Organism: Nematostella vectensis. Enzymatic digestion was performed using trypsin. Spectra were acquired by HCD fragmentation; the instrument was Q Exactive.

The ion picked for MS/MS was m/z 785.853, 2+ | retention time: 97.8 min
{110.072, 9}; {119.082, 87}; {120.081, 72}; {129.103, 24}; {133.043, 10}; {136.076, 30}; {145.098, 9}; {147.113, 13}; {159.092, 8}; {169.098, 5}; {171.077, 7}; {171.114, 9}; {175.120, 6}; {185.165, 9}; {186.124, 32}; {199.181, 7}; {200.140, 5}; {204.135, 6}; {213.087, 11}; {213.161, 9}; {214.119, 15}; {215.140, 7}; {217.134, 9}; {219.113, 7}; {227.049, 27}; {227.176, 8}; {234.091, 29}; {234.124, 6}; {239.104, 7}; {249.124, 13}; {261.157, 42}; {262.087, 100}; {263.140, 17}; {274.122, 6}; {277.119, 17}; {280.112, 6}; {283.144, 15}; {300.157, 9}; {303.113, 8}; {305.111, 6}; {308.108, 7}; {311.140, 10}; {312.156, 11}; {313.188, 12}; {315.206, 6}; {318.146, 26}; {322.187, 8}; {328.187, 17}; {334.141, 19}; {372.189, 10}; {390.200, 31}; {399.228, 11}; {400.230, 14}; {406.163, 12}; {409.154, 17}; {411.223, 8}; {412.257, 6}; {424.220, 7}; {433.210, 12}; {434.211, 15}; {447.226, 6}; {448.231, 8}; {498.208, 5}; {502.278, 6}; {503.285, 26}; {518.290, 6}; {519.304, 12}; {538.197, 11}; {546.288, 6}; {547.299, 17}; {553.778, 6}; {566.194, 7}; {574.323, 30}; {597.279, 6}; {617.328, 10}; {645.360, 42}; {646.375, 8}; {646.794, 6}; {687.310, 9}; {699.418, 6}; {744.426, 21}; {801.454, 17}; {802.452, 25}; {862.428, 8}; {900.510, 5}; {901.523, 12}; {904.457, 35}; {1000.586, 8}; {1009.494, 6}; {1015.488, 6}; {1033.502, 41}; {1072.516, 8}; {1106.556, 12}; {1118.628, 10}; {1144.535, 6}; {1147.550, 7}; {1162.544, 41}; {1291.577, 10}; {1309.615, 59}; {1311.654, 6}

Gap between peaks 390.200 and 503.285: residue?
For a gap of 113.085, the match is leucine or isoleucine (L/I), with residue mass 113.084.

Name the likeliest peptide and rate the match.
TC(+57.02)FEEC(+57.02)VAALEGGK
Match probability: 0.99

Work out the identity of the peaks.
147.113: y1
204.135: y2
261.157: y3
390.200: y4
503.285: y5
574.323: y6
645.360: y7
744.426: y8
904.457: y9
1033.502: y10
1162.544: y11
1309.615: y12
262.087: b2
409.154: b3
538.197: b4
129.103: y1-H2O
186.124: y2-H2O
372.189: y4-H2O
1015.488: y10-H2O
1144.535: y11-H2O
646.794: y12-NH3²⁺
234.091: a2
171.114: VA internal
249.124: FE-CO internal
277.119: FE internal
280.112: C(+57.02)F-CO internal
300.157: LEG internal
308.108: C(+57.02)F internal
406.163: FEE internal
566.194: C(+57.02)FEE internal
120.081: immonium F
133.043: immonium C(cam)

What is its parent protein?
cystathionine gamma-lyase (NEMVEDRAFT_v1g184363, A7S143), residues 66 to 79.

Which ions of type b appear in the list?
b2, b3 and b4.

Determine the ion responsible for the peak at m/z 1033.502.
At m/z 1033.502: y10, corresponding to the last 10 residues (ECVAALEGGK), charge 1+.